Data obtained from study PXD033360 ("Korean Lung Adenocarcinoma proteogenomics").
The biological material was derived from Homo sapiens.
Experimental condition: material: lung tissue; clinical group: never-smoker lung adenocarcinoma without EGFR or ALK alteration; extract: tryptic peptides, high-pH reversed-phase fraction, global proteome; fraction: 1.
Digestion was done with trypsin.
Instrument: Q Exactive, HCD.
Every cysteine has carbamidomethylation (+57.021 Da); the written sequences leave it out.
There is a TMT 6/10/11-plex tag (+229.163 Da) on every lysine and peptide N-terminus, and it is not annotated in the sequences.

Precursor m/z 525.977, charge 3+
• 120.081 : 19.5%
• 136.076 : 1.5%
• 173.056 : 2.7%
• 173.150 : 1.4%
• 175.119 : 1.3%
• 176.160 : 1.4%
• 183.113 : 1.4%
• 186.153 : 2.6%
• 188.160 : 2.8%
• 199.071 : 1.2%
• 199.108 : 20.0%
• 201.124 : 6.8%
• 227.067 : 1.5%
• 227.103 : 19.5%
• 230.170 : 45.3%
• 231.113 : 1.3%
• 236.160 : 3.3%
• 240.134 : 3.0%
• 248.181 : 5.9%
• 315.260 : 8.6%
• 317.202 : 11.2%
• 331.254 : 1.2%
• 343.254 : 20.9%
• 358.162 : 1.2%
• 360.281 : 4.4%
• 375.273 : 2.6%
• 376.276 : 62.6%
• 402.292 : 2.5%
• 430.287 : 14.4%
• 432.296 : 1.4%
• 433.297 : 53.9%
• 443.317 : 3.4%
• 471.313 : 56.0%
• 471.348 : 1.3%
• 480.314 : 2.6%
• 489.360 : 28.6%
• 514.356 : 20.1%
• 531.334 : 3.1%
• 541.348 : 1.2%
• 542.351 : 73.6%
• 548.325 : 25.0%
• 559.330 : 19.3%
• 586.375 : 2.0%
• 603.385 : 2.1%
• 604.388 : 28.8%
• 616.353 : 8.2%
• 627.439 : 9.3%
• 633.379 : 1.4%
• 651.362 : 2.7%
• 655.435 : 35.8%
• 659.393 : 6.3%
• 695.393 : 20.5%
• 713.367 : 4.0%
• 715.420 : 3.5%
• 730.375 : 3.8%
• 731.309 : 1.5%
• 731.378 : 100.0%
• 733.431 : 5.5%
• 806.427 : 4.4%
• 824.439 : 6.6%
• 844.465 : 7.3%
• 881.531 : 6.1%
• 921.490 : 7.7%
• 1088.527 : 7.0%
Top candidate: IQALPEFDGK
Certainty: 99%
PTMs: only the fixed ones
Chemical formula: C67[13C]8H120N14[15N]2O20
Intensity explained: 62%
Order not fixed by the main ion series: none
Fragment annotation:
• 120.081 : 19.5% imm(F)
• 136.076 : 1.5% ?
• 173.056 : 2.7% internal-DG
• 173.150 : 1.4% ?
• 175.119 : 1.3% ?
• 176.160 : 1.4% ?
• 183.113 : 1.4% ?
• 186.153 : 2.6% ?
• 188.160 : 2.8% ?
• 199.071 : 1.2% ?
• 199.108 : 20.0% internal-PE-CO
• 201.124 : 6.8% ?
• 227.067 : 1.5% ?
• 227.103 : 19.5% internal-PE
• 230.170 : 45.3% tag ion
• 231.113 : 1.3% ?
• 236.160 : 3.3% ?
• 240.134 : 3.0% ?
• 248.181 : 5.9% ?
• 315.260 : 8.6% a1
• 317.202 : 11.2% ?
• 331.254 : 1.2% ?
• 343.254 : 20.9% b1
• 358.162 : 1.2% ?
• 360.281 : 4.4% ?
• 375.273 : 2.6% ?
• 376.276 : 62.6% y1
• 402.292 : 2.5% ?
• 430.287 : 14.4% ?
• 432.296 : 1.4% ?
• 433.297 : 53.9% y2
• 443.317 : 3.4% a2
• 471.313 : 56.0% b2
• 471.348 : 1.3% ?
• 480.314 : 2.6% ?
• 489.360 : 28.6% ?
• 514.356 : 20.1% a3
• 531.334 : 3.1% ?
• 541.348 : 1.2% ?
• 542.351 : 73.6% b3
• 548.325 : 25.0% y3
• 559.330 : 19.3% ?
• 586.375 : 2.0% ?
• 603.385 : 2.1% ?
• 604.388 : 28.8% ?
• 616.353 : 8.2% ?
• 627.439 : 9.3% a4
• 633.379 : 1.4% ?
• 651.362 : 2.7% ?
• 655.435 : 35.8% b4
• 659.393 : 6.3% ?
• 695.393 : 20.5% y4
• 713.367 : 4.0% ?
• 715.420 : 3.5% ?
• 730.375 : 3.8% ?
• 731.309 : 1.5% ?
• 731.378 : 100.0% ?
• 733.431 : 5.5% ?
• 806.427 : 4.4% y5-H2O
• 824.439 : 6.6% y5
• 844.465 : 7.3% ?
• 881.531 : 6.1% b6
• 921.490 : 7.7% y6
• 1088.527 : 7.0% ?